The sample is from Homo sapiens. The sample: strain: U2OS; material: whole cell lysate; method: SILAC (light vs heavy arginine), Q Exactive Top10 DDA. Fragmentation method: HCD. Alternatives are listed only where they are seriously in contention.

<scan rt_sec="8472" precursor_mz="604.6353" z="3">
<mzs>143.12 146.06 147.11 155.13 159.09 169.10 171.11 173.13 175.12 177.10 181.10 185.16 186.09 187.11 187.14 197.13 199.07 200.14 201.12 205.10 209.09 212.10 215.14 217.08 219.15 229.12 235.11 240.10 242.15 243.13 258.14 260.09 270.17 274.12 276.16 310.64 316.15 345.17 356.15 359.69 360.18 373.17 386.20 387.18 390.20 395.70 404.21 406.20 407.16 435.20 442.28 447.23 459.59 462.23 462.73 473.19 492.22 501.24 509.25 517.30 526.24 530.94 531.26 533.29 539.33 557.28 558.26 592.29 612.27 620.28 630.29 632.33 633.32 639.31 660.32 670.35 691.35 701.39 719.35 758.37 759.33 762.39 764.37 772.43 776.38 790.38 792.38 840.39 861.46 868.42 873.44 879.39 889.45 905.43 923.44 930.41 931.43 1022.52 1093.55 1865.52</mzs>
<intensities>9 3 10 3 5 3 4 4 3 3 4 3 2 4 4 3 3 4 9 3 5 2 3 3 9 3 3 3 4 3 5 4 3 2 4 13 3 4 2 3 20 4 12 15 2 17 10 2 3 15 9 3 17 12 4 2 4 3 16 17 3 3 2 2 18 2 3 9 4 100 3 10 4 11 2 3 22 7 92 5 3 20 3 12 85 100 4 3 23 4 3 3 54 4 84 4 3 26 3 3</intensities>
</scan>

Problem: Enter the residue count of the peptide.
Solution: The peptide has 16 residues.

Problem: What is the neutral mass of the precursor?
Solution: 1810.884 Da. Working: subtract the proton mass 1.00728 from the m/z, then multiply by 3.

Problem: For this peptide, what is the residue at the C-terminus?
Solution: Lysine, i.e. K.

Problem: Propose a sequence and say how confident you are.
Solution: RYDGQVAVFGSDLQEK, confident, 99%

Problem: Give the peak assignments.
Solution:
- 143.12: int VA-CO
- 147.11: y1
- 171.11: int VA
- 177.10: int FG-CO
- 186.09: int GQ
- 201.12: int DL-CO
- 205.10: int FG
- 229.12: int DL
- 242.15: int LQ
- 258.14: y2-H2O
- 260.09: int GSD
- 276.16: y2
- 310.64: b5++
- 316.15: int SDL
- 360.18: b6++
- 373.17: int GSDL
- 386.20: y3-H2O
- 387.18: y3-NH3
- 395.70: b7++
- 404.21: y3
- 407.16: int FGSD
- 435.20: b3
- 462.23: y8++
- 492.22: b4
- 517.30: y4
- 620.28: b5
- 632.33: y5
- 691.35: a6
- 719.35: b6
- 758.37: y7-H2O
- 762.39: a7
- 776.38: y7
- 790.38: b7
- 861.46: a8
- 889.45: b8
- 905.43: y8-H2O
- 923.44: y8
- 1022.52: y9
- 1093.55: b10